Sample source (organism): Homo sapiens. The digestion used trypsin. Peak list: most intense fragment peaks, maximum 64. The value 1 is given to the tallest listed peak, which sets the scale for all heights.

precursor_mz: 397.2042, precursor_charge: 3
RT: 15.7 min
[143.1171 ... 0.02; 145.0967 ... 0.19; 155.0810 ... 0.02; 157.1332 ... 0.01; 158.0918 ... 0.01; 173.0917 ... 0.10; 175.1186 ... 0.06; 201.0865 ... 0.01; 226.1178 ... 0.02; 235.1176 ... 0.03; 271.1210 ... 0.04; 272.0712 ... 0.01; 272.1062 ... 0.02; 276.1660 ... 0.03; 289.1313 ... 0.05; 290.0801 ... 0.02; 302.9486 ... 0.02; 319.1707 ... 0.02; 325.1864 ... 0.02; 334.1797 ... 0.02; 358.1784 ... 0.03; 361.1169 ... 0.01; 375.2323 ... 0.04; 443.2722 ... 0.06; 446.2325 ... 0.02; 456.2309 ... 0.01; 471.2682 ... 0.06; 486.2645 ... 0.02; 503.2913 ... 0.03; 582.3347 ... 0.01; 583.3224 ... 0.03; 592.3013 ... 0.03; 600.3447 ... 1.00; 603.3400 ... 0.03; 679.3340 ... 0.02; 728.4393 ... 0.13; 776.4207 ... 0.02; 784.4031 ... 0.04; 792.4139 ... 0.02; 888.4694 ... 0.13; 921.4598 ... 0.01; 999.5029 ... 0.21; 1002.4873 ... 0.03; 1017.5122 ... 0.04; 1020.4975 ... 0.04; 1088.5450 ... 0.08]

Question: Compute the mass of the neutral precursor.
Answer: Mass (neutral) 1188.591 Da, computed as (m/z − 1.00728) × 3.

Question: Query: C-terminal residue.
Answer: Arginine, R.

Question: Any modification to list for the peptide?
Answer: Yes. Modification(s): carbamidomethylation on C4.

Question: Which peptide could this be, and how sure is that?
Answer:
  TAEC(cam)KPQVTR (confidence 99%)

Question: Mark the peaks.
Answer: a2 145.0967, b2-18 155.0810, y1-17 158.0918, b2 173.0917, y1 175.1186, int. AE 201.0865, int. PQ 226.1178, int. EC(cam)-18 272.0712, y2 276.1660, int. C(cam)K 289.1313, int. EC(cam) 290.0801, int. PQV 325.1864, int. AEC(cam) 361.1169, y3 375.2323, y4-17 486.2645, y4 503.2913, y5-18 582.3347, y5-17 583.3224, y5 600.3447, y6 728.4393, y7 888.4694, y8-18 999.5029, y8 1017.5122, y9 1088.5450

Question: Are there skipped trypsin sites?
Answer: There are none.

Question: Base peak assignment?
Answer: The peak at m/z 600.3447 belongs to y5, i.e. the last 5 residues (PQVTR), charge 1+.

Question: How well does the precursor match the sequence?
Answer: Calculated m/z 397.2046 implies an error of -1.1 ppm.